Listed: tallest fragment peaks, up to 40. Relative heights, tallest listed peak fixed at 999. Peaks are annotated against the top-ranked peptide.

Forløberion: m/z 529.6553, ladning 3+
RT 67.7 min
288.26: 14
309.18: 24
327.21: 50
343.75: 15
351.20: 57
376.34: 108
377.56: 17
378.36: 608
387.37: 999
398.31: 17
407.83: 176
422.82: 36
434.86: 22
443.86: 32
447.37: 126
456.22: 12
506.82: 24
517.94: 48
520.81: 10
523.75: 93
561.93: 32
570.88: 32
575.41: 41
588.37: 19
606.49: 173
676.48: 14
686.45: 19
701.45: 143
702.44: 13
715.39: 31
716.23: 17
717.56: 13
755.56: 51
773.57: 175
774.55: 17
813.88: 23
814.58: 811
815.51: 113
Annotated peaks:
376.34,y1 +K(tmt)
447.37,y2 +A
575.41,y3 +Q
773.57,y5 +PT
387.37,y5^2
443.86,y6^2 +I
701.45,b4
814.58,b5 +I
407.83,b5^2
506.82,b7^2 +PT
570.88,b8^2 +Q
606.49,b9^2 +A
755.56,y5-H2O
378.36,y5-H2O^2
434.86,y6-H2O^2
561.93,b8-H2O^2
523.75,precursor-H2O^3
702.44,b4 iso1
774.55,y5 iso1
815.51,b5 iso1
Call: (tmt)-TQEIIPTQAK(tmt)
Certainty: 99%
Competing matches: none found
Precursor error: -0.3 ppm | Intensity explained: 90% | Source protein: Conserved oligomeric Golgi complex subunit 1 (COG1, Q8WTW3) | Precursor neutral mass: 1585.944 Da | Stretches of unproven order: T1-I4, P6-T7

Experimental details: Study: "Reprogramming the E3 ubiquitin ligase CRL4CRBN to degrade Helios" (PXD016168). Sample organism: Homo sapiens. Urea lysis, reduction/alkylation, methanol/chloroform precipitation, LysC/trypsin digestion, TMT 11-plex labelling, high-pH reversed-phase fractionation into 24 pooled fractions; nanoLC 190 min gradient on Orbitrap Fusion Lumos. Sample details: run type: fraction series; strain: Jurkat; material: cells; health: T-cell acute lymphoblastic leukemia cell line; time: 4 hours; tmt channels: vehicle (DMSO) x3, ALV1 1 µM, ALV2 1 µM; fraction: 24. Proteolytic enzyme: trypsin. The measurements used Orbitrap Fusion Lumos as the mass spectrometer and CID for fragmentation. Fragment tolerance: 0.5 m/z.